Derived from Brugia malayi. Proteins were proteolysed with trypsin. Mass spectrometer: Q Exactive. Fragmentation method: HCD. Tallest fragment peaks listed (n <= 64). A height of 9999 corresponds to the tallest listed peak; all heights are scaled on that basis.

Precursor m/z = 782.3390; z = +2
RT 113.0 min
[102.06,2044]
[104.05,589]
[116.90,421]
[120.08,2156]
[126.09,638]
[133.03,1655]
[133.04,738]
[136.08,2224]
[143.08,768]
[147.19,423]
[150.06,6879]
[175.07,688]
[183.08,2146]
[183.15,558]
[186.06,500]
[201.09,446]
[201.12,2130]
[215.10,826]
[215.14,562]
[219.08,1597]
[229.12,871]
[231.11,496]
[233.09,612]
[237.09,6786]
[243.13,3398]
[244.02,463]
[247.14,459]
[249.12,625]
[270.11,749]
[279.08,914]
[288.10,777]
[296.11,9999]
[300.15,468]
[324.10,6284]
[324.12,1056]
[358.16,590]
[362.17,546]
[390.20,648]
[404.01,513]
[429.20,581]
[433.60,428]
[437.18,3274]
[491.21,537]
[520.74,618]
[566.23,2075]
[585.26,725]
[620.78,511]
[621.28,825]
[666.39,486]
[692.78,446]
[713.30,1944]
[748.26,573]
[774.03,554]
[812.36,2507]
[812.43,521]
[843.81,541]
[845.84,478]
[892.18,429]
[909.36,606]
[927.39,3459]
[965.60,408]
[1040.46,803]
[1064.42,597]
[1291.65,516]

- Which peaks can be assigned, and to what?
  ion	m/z
y1 +M	150.06
y2 +S	237.09
y3 +S	324.12
b2 +C(+57.02)Y	324.10
b3 +I	437.18
b4 +E	566.23
b5 +F	713.30
b6 +V	812.36
b7 +D	927.39
b8 +I	1040.46
y2-H2O	219.08
a1	133.04
a2	296.11
SS internal	175.07
EA-H2O internal	183.08
EA internal	201.09
DI-CO internal	201.12
VD internal	215.10
IE-CO internal	215.14
DI internal	229.12
IE internal	243.13
FV internal	247.14
DIE internal	358.16
FVD internal	362.17
IEF internal	390.20
DIEA internal	429.20
imm(E)	102.06
imm(M)	104.05
imm(F)	120.08
imm(Y)	136.08

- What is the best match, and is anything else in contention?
  #1 C(+57.02)YIEFVDIEASSM, confident, 99%

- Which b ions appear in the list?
  b2, b3, b4, b5, b6, b7 and b8.